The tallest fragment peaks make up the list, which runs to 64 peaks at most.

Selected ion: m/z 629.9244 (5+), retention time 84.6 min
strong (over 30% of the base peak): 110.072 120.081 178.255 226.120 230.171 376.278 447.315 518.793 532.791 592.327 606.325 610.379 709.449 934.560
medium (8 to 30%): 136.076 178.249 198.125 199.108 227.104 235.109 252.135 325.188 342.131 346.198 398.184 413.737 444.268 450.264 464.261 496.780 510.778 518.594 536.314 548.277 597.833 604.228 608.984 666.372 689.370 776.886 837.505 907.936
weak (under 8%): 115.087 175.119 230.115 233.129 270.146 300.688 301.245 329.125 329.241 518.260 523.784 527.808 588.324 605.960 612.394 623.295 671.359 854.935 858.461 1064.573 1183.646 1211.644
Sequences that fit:
1) [+229.1629]-VDRPETHFPEDFDPYHPQVYAK[+229.1629], probability 99%
Modified residues: a TMT 6/10/11-plex tag on the N-terminus and a TMT 6/10/11-plex tag on K22; Calculated monoisotopic mass: 3144.5711 Da; Explained intensity: 72%; Backbone bonds with an ion: 17 of 21; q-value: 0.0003; Measured neutral mass: 3144.586 Da; Order not fixed by the main ion series: P4-E5, P9-E10, F12-D13, P14-Y15
Annotated peaks:
mz,ion
110.072,imm H
120.081,imm F
136.076,imm Y
198.125,internal PQ-28
199.108,internal PE-28
226.120,internal PQ
227.104,internal PE
230.171,intact tag
235.109,internal YA
300.688,b(3)(2+)
301.245,a(1)
325.188,internal PQV
329.241,b(1)
342.131,internal PED
376.278,y(1)
398.184,internal PYH
413.737,b(5)(2+)
444.268,b(2)
447.315,y(2)
464.261,b(6)(2+)
518.260,b(11)(3+)
518.594,b(11)(3+) iso1
523.784,b(7)-18(2+)
532.791,b(7)(2+)
536.314,y(7)(2+)
604.228,internal PEDFD
606.325,b(8)(2+)
610.379,y(3)
623.295,internal PYHPQ
666.372,y(9)(2+)
709.449,y(4)
776.886,b(11)(2+)
837.505,y(5)
854.935,y(12)(2+)
907.936,b(13)(2+)
934.560,y(6)
1064.573,b(7)
1183.646,a(8)
1211.644,b(8)

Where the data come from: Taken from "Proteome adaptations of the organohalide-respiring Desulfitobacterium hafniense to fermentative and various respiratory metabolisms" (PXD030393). The sample derives from Desulfitobacterium hafniense DCB-2. Experimental condition: strain: DCB-2; material: cells; extract: OFF-Gel peptide fraction; fraction: 03. The enzyme used for digestion was trypsin. Acquired on Orbitrap Fusion Lumos with HCD.